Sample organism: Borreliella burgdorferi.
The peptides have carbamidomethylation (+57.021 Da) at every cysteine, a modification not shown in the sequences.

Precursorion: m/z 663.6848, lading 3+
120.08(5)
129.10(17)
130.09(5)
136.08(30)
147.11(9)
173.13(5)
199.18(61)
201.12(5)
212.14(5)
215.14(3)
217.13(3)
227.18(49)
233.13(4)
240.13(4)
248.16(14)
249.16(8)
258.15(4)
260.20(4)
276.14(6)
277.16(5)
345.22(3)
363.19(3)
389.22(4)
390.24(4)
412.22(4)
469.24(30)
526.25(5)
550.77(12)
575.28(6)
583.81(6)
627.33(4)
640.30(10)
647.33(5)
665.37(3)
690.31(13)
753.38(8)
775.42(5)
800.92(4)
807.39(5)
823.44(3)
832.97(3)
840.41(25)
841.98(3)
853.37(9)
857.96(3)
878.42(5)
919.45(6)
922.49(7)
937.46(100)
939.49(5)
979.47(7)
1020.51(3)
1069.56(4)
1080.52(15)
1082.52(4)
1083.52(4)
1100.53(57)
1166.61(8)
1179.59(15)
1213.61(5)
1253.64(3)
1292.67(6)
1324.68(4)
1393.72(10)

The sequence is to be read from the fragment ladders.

At charge 3+, a precursor m/z of 663.6848 gives a neutral mass of 1988.033 Da.

The y-ion series, read from the C-terminus, with a start of 19.018 (water plus a proton):
y1 147.11: +128.09 = K
y2 260.20: +113.09 = L/I
y ion 647.33: +387.13 = a gap that this step does not resolve
y ion 775.42: +128.09 = K
y ion 922.49: +147.07 = F
y ion 1069.56: +147.07 = F
y ion 1166.61: +97.05 = P
y ion 1253.64: +87.03 = S
y ion 1324.68: +71.04 = A
End of the y ladder to MH+: 664.36 = a gap that this step does not resolve

Reading from the N-terminal end, the b series starts at a proton (1.007):
b2 276.14: +275.13 = a mass that would fit F + Q, or K + M(+15.99)
b3 389.22: +113.08 = L/I
b5 665.37: +276.15 = a mass that would fit L/I + Y
b7 823.44: +158.07 = a mass that would fit A + S, or G + T

Putting the steps together: [gap 275.13]L[gap 276.15]ASPFFK[gap 387.13]LK. This is not a full sequence. I and L are not distinguished.

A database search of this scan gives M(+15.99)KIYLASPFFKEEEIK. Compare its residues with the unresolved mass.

M(+15.99)K weighs 275.130, for the gap of 275.13.
YL weighs 276.147, for the gap of 276.15.
EEE weighs 387.128, for the gap of 387.13.
Total: 1988.033 Da calculated, 1988.033 Da from the precursor.

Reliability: 99%
Identified fragments: 120.08 -> F immonium; 129.10 -> y1-H2O; 130.09 -> y1-NH3; 136.08 -> Y immonium; 147.11 -> y1; 212.14 -> b2-CH4SO; 260.20 -> y2; 276.14 -> b2; 389.22 -> b3; 412.22 -> b7 2+; 583.81 -> y9 2+; 627.33 -> y10 2+; 647.33 -> y5; 665.37 -> b5; 775.42 -> y6; 823.44 -> b7; 922.49 -> y7; 1069.56 -> y8; 1166.61 -> y9; 1253.64 -> y10; 1324.68 -> y11